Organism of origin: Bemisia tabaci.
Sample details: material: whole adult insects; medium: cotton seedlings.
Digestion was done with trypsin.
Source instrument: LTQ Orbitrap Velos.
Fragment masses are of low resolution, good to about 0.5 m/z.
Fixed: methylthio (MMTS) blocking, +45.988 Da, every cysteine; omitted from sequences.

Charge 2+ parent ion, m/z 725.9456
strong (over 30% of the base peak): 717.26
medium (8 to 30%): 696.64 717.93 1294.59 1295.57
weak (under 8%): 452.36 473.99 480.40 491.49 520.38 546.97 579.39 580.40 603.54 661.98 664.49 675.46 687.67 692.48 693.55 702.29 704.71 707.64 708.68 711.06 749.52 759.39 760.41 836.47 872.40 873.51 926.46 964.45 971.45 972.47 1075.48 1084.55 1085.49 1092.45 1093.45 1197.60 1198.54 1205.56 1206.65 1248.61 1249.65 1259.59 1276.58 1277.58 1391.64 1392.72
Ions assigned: 480.40: b_4, 579.39: b_5, 580.40: b_5 isotope, 692.48: b_6, 693.55: b_6 isotope, 702.29: y_6, 717.26: prec-H2O^2+, 717.93: prec-NH3^2+, 759.39: y_7, 760.41: y_7 isotope, 872.40: y_8, 873.51: y_8 isotope, 964.45: b_9, 971.45: y_9, 972.47: y_9 isotope, 1084.55: y_10, 1085.49: y_10 isotope, 1092.45: b_10, 1093.45: b_10 isotope, 1197.60: y_11, 1198.54: y_11 isotope, 1248.61: a_12, 1294.59: y_12, 1295.57: y_12 isotope
Suggested sequence: RPLIVLGSQQLAR - 99%
Elemental formula: C64H115N21O17; Precursor mass error: -0.9 ppm; Share of listed intensity explained: 76%; Cleavages seen: 9 of 12; Taxon: Bemisia tabaci; Precursor neutral mass: 1449.877 Da; Residues whose order the peaks leave open: S8-Q9, L11-R13